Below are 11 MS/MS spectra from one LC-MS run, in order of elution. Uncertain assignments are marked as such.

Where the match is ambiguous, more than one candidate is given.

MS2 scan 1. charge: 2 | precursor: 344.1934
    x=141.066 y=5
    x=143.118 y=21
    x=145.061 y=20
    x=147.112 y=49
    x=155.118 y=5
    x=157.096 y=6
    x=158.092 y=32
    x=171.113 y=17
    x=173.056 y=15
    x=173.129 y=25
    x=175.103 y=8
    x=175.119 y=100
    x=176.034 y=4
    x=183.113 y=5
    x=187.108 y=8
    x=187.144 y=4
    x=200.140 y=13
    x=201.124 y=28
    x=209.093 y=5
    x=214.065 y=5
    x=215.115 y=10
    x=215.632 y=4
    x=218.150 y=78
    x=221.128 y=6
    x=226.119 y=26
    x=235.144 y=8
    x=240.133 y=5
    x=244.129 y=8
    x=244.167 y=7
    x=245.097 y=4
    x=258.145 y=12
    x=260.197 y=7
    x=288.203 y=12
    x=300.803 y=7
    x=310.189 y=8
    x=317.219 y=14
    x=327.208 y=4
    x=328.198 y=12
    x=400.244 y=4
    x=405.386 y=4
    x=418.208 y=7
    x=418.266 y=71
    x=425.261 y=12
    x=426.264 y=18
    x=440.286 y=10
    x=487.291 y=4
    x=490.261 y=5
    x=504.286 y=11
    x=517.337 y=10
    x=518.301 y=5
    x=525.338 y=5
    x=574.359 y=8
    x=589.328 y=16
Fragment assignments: -
Best hit: no peptide assigned

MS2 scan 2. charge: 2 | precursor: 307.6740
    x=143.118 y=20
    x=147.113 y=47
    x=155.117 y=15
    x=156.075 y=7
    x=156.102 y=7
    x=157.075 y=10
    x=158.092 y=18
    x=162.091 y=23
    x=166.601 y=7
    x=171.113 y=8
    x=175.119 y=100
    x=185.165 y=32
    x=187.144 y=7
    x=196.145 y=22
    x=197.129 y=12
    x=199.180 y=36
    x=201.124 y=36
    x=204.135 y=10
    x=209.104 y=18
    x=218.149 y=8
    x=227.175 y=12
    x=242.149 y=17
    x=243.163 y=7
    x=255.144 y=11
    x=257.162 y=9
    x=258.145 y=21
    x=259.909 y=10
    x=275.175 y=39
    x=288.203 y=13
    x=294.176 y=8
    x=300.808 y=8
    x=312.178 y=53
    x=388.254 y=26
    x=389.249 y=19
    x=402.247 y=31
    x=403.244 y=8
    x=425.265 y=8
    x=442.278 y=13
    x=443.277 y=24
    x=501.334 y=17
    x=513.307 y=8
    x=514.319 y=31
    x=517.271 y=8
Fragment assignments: -
Best hit: unknown

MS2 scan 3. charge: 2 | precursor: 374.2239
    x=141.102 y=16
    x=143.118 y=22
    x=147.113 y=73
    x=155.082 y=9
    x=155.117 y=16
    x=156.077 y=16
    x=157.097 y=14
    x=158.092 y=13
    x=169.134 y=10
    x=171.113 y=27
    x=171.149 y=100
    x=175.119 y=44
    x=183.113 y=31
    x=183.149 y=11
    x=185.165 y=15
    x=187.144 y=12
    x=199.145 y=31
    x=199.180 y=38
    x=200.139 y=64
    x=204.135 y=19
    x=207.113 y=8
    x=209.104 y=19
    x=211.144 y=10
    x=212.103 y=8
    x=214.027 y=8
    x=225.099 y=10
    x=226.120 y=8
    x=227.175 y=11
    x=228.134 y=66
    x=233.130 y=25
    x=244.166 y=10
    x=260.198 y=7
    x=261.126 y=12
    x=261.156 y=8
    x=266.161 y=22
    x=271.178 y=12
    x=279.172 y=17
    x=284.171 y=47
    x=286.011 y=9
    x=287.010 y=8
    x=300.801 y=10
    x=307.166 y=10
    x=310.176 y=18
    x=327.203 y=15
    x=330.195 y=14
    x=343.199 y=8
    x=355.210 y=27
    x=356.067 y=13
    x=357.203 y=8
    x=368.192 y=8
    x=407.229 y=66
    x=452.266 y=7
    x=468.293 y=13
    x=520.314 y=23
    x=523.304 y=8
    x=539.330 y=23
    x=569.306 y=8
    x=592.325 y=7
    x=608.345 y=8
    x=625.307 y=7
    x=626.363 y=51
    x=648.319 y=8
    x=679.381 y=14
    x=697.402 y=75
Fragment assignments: 147.113 y1+ +K; 260.198 y2+ +L; 407.229 y3+ +M[Oxidation]; 520.314 y4+ +L; 171.113 b2+ +VA; 228.134 b3+ +G; 143.118 a2+; 200.139 a3+
Best hit: VAGLM[Oxidation]LK
How sure: 0.35
Further peaks fit a co-eluting peptide: VVAGVASALAHK, charge 3, m/z 374.89; its peaks: 199.145 b2+; 284.171 y2+; 327.203 b4+; 355.210 y3+; 468.293 y4+; 539.330 y5+; 626.363 y6+; 697.402 y7+

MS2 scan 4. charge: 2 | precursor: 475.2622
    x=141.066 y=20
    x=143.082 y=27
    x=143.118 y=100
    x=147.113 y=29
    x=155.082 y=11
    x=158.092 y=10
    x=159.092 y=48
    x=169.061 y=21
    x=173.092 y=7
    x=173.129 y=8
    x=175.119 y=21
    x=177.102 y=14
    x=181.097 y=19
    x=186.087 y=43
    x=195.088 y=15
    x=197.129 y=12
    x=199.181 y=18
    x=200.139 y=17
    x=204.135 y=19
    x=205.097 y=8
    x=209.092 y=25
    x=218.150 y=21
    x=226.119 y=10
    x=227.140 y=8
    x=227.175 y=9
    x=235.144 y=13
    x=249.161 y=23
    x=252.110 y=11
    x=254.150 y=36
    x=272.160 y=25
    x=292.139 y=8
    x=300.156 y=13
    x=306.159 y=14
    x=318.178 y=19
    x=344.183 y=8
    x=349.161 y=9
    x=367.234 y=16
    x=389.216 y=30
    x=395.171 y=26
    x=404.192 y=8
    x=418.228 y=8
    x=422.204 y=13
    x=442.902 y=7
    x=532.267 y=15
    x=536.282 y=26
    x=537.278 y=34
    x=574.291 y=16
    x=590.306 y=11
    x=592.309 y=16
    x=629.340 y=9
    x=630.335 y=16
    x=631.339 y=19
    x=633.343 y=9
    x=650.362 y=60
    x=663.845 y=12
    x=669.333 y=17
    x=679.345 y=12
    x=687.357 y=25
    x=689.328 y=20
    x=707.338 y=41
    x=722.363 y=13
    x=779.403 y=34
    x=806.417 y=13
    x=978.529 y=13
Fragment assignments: 175.119 y1+ +R; 537.278 y4+ +AYQ; 650.362 y5+ +I; 779.403 y6+ +E; 300.156 b2+ +[Acetyl]-KE; 158.092 y1-NH3+; 143.118 a1+; 272.160 a2+
Best hit: [Acetyl]-KEIAYQR
How sure: 0.30

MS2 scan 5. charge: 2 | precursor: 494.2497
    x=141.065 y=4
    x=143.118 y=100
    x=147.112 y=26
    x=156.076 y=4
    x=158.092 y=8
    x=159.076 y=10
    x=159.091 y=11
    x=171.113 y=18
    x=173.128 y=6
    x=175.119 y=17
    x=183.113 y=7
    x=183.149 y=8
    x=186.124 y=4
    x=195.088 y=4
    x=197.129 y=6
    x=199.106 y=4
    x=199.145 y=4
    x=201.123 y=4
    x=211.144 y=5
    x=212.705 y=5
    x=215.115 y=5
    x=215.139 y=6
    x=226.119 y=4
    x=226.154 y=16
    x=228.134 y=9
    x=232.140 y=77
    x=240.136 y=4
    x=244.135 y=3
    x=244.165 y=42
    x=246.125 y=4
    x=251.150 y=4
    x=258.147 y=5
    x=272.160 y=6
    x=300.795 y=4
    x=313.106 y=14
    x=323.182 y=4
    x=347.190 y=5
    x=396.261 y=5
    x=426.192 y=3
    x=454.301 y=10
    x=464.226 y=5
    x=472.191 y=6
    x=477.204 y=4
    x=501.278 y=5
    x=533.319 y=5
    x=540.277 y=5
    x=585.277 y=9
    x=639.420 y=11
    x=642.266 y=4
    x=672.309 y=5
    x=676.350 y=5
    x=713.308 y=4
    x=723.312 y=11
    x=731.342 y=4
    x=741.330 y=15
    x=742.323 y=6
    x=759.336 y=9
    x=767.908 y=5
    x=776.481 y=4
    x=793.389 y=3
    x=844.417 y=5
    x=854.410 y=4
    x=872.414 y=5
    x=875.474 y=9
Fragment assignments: 472.191 b4+; 585.277 b5+ +L; 672.309 b6+ +S; 759.336 b7+ +S; 872.414 b8+ +L; 211.144 y2-H2O+; 741.330 b7-H2O+; 742.323 b7-NH3+; 854.410 b8-H2O+; 731.342 a7+
Best hit: YNHGLSSLP
How sure: 0.80

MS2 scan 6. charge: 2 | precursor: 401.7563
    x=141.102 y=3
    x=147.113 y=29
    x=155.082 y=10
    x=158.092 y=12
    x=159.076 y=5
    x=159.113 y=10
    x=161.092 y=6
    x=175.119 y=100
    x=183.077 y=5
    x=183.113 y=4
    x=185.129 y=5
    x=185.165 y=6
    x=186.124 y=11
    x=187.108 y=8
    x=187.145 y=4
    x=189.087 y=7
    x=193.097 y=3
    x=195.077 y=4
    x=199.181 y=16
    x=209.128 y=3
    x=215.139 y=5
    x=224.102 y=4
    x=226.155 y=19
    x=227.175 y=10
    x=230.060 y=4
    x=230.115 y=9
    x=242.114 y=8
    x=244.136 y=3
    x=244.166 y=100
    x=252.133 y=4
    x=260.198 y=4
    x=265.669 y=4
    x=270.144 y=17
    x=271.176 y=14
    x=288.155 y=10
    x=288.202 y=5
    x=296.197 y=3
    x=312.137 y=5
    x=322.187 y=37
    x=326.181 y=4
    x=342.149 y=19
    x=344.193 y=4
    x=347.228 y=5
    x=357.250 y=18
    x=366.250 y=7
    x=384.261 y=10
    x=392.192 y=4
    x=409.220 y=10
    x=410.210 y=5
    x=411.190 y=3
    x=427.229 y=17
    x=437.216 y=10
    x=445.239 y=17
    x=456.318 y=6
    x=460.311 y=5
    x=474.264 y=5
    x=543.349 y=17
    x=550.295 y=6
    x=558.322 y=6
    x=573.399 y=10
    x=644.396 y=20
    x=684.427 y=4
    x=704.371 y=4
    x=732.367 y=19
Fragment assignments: 147.113 y1+ +K; 260.198 y2+ +I; 347.228 y3+ +S; 460.311 y4+ +L; 573.399 y5+ +I; 230.115 b2+ +TQ; 684.427 y6-NH3+
Best hit: TQILSIK
How sure: 0.75

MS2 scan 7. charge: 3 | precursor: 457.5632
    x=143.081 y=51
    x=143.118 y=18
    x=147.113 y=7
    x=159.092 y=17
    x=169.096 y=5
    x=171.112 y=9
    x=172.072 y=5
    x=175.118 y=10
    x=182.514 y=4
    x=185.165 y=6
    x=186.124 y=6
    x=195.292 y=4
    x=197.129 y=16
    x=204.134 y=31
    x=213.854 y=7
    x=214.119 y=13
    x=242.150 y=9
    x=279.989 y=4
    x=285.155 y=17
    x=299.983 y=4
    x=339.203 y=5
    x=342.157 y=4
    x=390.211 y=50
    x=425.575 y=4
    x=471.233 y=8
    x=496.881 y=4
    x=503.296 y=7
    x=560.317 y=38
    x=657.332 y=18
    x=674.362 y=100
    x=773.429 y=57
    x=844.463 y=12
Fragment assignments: -
Best hit: unidentified
Part of the spectrum fits: AAVNGLWGK, charge 2, m/z 458.25; its peaks: 143.081 b2+; 147.113 y1+; 204.134 y2+; 242.150 b3+; 390.211 y3+; 503.296 y4+; 560.317 y5+; 674.362 y6+; 773.429 y7+; 844.463 y8+

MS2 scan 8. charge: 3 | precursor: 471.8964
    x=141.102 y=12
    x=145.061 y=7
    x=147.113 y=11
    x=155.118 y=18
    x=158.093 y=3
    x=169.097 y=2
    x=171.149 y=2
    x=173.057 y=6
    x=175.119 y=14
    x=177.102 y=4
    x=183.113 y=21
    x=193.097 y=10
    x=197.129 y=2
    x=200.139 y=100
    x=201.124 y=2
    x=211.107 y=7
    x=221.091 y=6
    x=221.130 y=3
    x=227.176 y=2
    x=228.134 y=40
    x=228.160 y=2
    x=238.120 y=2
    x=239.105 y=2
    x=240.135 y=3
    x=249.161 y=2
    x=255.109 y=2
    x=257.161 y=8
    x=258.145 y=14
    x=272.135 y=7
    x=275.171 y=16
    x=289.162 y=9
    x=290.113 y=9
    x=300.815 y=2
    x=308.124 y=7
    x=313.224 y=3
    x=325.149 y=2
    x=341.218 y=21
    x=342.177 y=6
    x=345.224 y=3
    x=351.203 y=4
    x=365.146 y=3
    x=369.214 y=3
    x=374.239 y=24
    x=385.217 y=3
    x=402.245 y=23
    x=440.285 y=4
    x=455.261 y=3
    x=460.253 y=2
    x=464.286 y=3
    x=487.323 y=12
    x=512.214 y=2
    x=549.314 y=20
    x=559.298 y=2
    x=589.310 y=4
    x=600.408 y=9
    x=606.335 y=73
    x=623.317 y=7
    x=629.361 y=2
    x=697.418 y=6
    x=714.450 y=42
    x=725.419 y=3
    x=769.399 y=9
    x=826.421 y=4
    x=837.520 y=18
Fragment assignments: -
Best hit: unassigned

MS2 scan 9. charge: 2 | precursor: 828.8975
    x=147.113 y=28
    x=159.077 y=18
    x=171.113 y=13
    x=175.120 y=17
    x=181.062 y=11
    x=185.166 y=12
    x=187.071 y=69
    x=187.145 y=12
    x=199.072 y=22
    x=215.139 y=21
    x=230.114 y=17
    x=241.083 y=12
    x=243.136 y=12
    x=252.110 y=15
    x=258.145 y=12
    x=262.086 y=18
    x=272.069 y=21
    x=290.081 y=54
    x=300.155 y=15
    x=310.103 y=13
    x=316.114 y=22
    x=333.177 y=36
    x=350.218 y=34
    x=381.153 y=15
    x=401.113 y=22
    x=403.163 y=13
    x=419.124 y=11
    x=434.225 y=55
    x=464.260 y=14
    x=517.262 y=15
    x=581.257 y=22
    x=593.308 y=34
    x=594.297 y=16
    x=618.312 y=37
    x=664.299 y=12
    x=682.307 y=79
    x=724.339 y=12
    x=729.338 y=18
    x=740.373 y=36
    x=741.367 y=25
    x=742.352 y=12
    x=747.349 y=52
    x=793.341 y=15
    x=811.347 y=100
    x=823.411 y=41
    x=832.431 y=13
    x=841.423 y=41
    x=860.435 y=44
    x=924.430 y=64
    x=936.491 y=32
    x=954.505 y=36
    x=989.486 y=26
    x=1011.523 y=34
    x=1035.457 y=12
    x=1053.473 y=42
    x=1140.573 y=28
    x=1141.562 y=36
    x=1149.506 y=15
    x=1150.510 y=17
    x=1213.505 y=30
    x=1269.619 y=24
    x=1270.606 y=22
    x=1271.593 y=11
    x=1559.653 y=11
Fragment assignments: -
Best hit: no confident match
Part of the spectrum fits: VIHNEFTLGEEC[Carbamidomethyl]ELETM[Oxidation]TGEK, charge 3, m/z 828.04; its peaks: 147.113 y1+; 333.177 y3+; 350.218 b3+; 434.225 y4+; 464.260 b4+; 581.257 y5+; 593.308 b5+; 682.307 y6+; 740.373 b6+; 811.347 y7+; 841.423 b7+; 924.430 y8+; 954.505 b8+; 1011.523 b9+; 1053.473 y9+; 1140.573 b10+; 1213.505 y10+; 1269.619 b11+

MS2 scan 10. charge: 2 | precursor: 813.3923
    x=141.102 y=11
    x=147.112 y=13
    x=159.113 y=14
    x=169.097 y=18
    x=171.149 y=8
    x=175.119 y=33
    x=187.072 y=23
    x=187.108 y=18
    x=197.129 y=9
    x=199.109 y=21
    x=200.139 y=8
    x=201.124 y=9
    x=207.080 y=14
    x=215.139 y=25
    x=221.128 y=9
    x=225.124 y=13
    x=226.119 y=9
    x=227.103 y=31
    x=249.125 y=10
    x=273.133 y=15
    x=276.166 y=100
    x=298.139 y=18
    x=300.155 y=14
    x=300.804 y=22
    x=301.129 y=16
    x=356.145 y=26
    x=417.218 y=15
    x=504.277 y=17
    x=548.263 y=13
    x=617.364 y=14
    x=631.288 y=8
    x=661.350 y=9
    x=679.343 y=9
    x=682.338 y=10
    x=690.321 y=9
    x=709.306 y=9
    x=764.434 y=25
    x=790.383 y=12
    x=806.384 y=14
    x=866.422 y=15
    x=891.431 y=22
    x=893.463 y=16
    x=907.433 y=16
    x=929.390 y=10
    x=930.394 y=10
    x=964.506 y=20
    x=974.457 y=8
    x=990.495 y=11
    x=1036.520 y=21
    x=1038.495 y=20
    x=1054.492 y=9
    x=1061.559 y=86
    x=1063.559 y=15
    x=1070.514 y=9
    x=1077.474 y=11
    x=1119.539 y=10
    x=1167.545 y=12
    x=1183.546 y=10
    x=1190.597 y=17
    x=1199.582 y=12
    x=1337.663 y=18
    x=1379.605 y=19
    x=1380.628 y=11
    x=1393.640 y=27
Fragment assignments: -
Best hit: no peptide assigned
Part of the spectrum fits: M[Oxidation]SPEEFTEIMNQR, charge 2, m/z 814.35; its peaks: 175.119 y1+; 417.218 y3+; 548.263 y4+; 790.383 y6+; 891.431 y7+; 1167.545 y9+; 1393.640 y11+

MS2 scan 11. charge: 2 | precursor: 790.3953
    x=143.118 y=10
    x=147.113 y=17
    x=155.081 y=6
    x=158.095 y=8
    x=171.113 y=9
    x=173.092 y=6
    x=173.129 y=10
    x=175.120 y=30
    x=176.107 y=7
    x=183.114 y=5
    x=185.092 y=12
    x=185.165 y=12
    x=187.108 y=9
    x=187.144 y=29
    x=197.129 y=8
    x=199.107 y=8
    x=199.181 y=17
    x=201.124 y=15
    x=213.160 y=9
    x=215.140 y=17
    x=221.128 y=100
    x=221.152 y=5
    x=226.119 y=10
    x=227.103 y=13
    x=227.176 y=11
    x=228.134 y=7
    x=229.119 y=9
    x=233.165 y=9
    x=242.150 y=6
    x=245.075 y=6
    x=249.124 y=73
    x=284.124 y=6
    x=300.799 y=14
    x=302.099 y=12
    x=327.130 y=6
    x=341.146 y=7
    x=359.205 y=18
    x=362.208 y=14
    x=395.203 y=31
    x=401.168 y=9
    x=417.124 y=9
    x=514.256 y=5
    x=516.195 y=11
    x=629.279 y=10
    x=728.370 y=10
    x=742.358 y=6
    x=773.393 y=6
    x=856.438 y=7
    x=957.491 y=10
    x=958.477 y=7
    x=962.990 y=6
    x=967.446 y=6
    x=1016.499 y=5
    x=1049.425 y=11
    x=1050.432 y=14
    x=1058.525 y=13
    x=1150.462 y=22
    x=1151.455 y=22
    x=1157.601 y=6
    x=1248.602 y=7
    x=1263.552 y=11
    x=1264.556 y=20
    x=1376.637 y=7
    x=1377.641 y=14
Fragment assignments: -
Best hit: no reliable match

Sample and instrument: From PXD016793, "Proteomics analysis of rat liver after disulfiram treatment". The analysed material came from Rattus norvegicus. Liver homogenized in sodium deoxycholate buffer, reduced/alkylated (TCEP, chloroacetamide), trypsin digested, SDB-RPS StageTip cleanup; nanoLC C18 120 min gradient, Q Exactive HF-X DDA top20 HCD positive mode; MaxQuant LFQ. Experimental condition: strain: Sprague-Dawley; material: liver; treatment: disulfiram; dose: 100 mg/kg body weight; medium: standard diet; time: 12 weeks. Cleaved with trypsin. The method of fragmentation was HCD.